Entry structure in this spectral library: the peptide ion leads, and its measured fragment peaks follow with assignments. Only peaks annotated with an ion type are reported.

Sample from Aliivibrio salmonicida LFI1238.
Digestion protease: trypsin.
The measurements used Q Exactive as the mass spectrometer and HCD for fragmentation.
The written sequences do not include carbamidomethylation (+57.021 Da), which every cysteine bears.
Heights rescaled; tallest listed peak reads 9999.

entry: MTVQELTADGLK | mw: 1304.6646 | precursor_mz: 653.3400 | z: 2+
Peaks
101.071;2438 "imm(Q)"
102.055;824 "imm(E)"
104.053;4648 "imm(M)"
129.102;3298 "y1-H2O"
130.086;1488 "y1-NH3"
147.113;2861 "y1"
173.128;3000 "TV-CO internal"
183.113;828 "TV-H2O internal"
201.123;1710 "TV internal"
205.100;5214 "a2"
215.085;9999 "b2-H2O"
215.139;594 "LT internal"
228.134;2981 "VQ internal"
233.095;5580 "b2"
258.108;1384 "QE internal"
314.153;3569 "b3-H2O"
317.218;4116 "y3"
329.182;772 "TVQ internal"
357.176;846 "VQE internal"
432.245;1490 "y4"
458.224;659 "TVQE internal"
478.756;1777 "y9-H2O²⁺"
503.282;2010 "y5"
604.330;3418 "y6"
717.413;3059 "y7"
828.446;814 "y8-H2O"
846.456;3711 "y8"
957.489;2314 "y9-NH3"
974.515;1998 "y9"
1073.584;1191 "y10"
Est. probability: 0.99

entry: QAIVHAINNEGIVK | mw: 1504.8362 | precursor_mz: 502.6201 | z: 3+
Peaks
110.072;9999 "imm(H)"
129.102;6279 "y1-H2O"
130.086;3869 "y1-NH3"
147.113;4973 "y1"
157.133;1688 "AI-CO internal"
159.076;3711 "EG-CO internal"
182.092;943 "b2-H2O"
185.128;630 "AI internal"
187.071;1460 "EG internal"
209.103;1084 "HA internal"
237.134;1223 "VH internal"
246.181;2505 "y2"
266.155;3125 "b5-H2O²⁺"
295.176;717 "b3-H2O"
301.674;1510 "b6-H2O²⁺"
308.172;593 "VHA internal"
394.244;1133 "b4-H2O"
416.286;1371 "y4"
532.286;1071 "b5-NH3"
547.802;742 "y10²⁺"
565.291;694 "b11-H2O²⁺"
603.324;1317 "b6-NH3"
773.415;1144 "y7"
886.498;640 "y8"
957.535;660 "y9"
Est. probability: 0.99